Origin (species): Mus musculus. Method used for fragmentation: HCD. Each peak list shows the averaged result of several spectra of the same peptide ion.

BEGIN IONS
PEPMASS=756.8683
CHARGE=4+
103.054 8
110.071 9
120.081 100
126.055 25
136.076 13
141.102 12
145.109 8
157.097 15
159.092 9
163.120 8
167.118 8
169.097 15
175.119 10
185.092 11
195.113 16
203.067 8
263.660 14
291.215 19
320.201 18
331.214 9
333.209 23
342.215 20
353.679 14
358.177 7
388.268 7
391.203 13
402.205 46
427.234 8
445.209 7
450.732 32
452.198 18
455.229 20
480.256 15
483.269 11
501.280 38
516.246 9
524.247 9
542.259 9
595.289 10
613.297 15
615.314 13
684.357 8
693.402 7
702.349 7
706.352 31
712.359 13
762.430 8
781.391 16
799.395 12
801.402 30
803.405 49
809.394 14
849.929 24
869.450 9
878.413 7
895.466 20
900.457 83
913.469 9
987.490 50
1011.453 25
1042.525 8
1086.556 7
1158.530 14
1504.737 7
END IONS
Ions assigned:
* 175.119 = y1
* 480.256 = y4
* 706.352 = y6
* 353.679 = y6^2
* 803.405 = y7
* 402.205 = y7^2
* 900.457 = y8
* 450.732 = y8^2
* 987.490 = y9
* 1086.556 = y10
* 1504.737 = y14
* 801.402 = y15^2
* 849.929 = y16^2
* 331.214 = b2
* 809.394 = b6
* 1011.453 = b8
* 1158.530 = b9
* 391.203 = y3-H2O
* 501.280 = b4-H3PO4
* 878.413 = b7-H2O
* 913.469 = b8-H3PO4
* 781.391 = a6
* 141.102 = internal-PA-CO
* 157.097 = internal-SP-CO
* 167.118 = internal-PP-CO
* 169.097 = internal-PA
* 185.092 = internal-SP
* 195.113 = internal-PP
* 203.067 = internal-SD
* 358.177 = internal-PPY
* 445.209 = internal-PPYS
* 455.229 = internal-PPPY
* 516.246 = internal-PPYSA
* 542.259 = internal-PPPYS
* 613.297 = internal-PPPYSA
* 615.314 = internal-PPYSAV
* 120.081 = imm. F
* 136.076 = imm. Y
* 145.109 = cleaved tag
Candidate: [+144.1021]-SVTS[+79.9663]PISDFPAPPPYSAVSPPPEAFSR
How sure: likely, 80%
Could also be: [+144.1021]-SVT[+79.9663]SPISDFPAPPPYSAVSPPPEAFSR [long shot, 15%]
Protein's organism: Mus musculus